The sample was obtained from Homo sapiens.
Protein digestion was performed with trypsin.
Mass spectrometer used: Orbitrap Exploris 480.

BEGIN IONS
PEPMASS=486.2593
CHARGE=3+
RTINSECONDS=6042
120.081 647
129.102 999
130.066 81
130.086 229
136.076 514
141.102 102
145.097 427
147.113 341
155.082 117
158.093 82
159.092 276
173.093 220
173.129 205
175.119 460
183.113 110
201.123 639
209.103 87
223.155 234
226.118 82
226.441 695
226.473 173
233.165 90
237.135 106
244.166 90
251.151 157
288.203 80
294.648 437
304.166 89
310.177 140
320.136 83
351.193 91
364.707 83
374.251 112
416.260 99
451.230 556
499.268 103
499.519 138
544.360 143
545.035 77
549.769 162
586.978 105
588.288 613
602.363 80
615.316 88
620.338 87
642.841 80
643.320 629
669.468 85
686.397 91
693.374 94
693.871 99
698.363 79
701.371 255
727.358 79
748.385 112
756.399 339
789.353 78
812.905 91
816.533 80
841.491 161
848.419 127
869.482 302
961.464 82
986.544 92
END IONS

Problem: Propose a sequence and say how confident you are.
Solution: ATARNELLHFER, 99%

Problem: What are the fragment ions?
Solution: 120.08: imm. F; 145.10: a2; 155.08: b2-H2O; 158.09: y1-NH3; 173.09: b2; 175.12: y1; 223.16: internal LH-CO; 226.12: y3^2; 251.15: internal LH; 294.65: y4^2; 304.17: y2; 351.19: y5^2; 451.23: y3; 588.29: y4; 642.84: y10^2; 643.32: b6; 693.37: y11^2; 693.87: y11^2 13C; 701.37: y5; 756.40: b7; 841.49: a8; 869.48: b8

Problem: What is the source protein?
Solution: Basement membrane-specific heparan sulfate proteoglycan core protein (HSPG2, P98160), residues 3343 to 3354.

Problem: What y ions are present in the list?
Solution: y1, y2, y3, y4, y5, y10 and y11.